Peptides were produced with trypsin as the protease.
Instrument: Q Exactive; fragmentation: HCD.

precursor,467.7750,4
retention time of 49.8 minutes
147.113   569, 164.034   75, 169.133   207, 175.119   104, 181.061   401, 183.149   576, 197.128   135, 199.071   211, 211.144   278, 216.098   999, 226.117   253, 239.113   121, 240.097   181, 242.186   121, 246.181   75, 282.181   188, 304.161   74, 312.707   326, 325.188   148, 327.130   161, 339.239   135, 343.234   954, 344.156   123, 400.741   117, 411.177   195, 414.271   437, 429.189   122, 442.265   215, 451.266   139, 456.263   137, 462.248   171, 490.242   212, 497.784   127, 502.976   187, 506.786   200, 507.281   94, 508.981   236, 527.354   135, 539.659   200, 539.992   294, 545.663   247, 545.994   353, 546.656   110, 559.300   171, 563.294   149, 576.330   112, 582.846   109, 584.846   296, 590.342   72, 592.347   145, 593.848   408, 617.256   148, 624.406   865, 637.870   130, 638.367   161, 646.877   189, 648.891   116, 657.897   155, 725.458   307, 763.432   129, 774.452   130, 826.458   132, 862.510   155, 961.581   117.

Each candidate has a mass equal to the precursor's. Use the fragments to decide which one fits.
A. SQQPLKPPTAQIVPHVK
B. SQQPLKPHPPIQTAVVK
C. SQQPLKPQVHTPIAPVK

Best fit: C
Count of matched b and y ions: 7 for A, 8 for B and 16 for C.

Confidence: 99%
Matched peaks: [(216.10, "b2"), (343.23, "y3"), (624.41, "y6"), (183.15, "internal-PL-28"), (147.11, "y1"), (414.27, "y4"), (593.85, "y11^2"), (312.71, "y6^2"), (725.46, "y7"), (584.85, "y11-18^2"), (211.14, "internal-PL"), (226.12, "internal-QP"), (508.98, "y14^3"), (199.07, "b2-17"), (169.13, "internal-PV-28"), (282.18, "internal-PIA"), (462.25, "internal-PQVH"), (327.13, "b3-17"), (657.90, "y12^2"), (862.51, "y8"), (563.29, "internal-PQVHT"), (325.19, "internal-PQV"), (339.24, "internal-PLK"), (197.13, "internal-PV"), (527.35, "y5"), (763.43, "b14^2"), (344.16, "b3"), (239.11, "internal-HT"), (242.19, "internal-LK"), (961.58, "y9"), (648.89, "y12-18^2"), (246.18, "y2")]